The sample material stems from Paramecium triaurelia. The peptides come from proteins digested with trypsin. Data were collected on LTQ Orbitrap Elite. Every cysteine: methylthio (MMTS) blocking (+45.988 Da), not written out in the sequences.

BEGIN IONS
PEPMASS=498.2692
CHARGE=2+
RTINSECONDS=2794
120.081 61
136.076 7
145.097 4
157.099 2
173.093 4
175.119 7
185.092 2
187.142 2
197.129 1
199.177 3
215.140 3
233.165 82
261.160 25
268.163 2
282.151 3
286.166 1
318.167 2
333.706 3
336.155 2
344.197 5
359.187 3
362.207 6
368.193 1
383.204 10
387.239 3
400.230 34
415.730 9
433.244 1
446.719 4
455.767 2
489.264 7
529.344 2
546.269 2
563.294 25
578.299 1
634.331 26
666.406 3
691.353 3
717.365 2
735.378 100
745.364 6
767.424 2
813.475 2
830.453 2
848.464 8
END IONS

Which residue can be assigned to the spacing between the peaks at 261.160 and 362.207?
The difference is 101.047, which corresponds to threonine (T), residue mass 101.048.

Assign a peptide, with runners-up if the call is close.
FLTAYPQR
Estimated confidence: very strong, 99%

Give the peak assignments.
{"735.38": "y6", "233.17": "a2", "120.08": "F immonium", "400.23": "y3", "634.33": "y5", "563.29": "y4", "261.16": "b2", "383.20": "y3-NH3", "415.73": "y7-H2O++", "848.46": "y7", "175.12": "y1", "136.08": "Y immonium", "489.26": "p-H2O++", "362.21": "b3", "344.20": "b3-H2O", "173.09": "int. TA", "145.10": "int. TA-CO", "282.15": "y4++", "215.14": "int. LT", "359.19": "y6-H2O++", "717.37": "y6-H2O", "830.45": "y7-H2O", "336.16": "int. TAY", "546.27": "y4-NH3", "187.14": "int. LT-CO", "433.24": "b4", "578.30": "b5-H2O", "368.19": "y6++", "197.13": "int. LT-H2O"}

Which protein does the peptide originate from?
Uncharacterized protein (POCTA_138.1.T0090058, A0A8S1SCR8, Paramecium octaurelia), residues 4162 to 4169 (other genes whose proteins hold it: 3).

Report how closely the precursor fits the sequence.
Computed m/z 498.2691, giving +0.2 ppm error.